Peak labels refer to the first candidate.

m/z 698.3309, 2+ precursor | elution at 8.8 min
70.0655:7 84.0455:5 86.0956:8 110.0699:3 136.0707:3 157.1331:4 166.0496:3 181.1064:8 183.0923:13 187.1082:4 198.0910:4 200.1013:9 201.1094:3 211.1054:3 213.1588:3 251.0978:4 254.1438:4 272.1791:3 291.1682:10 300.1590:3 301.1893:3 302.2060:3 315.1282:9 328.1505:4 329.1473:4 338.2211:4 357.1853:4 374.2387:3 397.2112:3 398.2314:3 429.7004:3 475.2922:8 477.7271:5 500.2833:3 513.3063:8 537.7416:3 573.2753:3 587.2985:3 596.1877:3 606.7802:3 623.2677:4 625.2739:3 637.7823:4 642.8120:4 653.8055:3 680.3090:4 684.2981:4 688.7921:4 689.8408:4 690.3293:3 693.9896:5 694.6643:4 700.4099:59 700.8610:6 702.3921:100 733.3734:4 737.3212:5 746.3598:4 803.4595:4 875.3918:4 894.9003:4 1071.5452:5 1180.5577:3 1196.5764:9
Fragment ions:
291.1682	y3 +GSK
475.2922	y5 +AL
803.4595	y8 +SLQ
1196.5764	y11 +DDY
200.1013	b2 +AQ
315.1282	b3 +D
653.8055	y12-H2O^2
689.8408	p-NH3^2
84.0455	imm(Q-NH3)
86.0956	imm(L/I)
ID: AQDDYSLQALGSK
Match confidence: fairly high
Alternative assignments: none in contention
Mods: none
Chemical formula: C59H94N16O23
Monoisotopic mass: 1394.6678 Da
Share of listed intensity explained: 16%
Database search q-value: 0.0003
Protein match: Glycosyl transferase (PP_1786, Q88LZ0)
Taxon: Pseudomonas putida
Precursor neutral mass: 1394.647 Da
Order not shown by the fragments: A1-Q2, D4-Y5, S6-Q8, A9-L10, G11-K13

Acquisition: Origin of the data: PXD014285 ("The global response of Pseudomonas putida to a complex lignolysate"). Taxon: Pseudomonas putida KT2440. The sample: strain: KT2440; material: cell pellet; time: 10 hours. For digestion, trypsin was used. Data were collected on 6550 iFunnel Q-TOF LC/MS.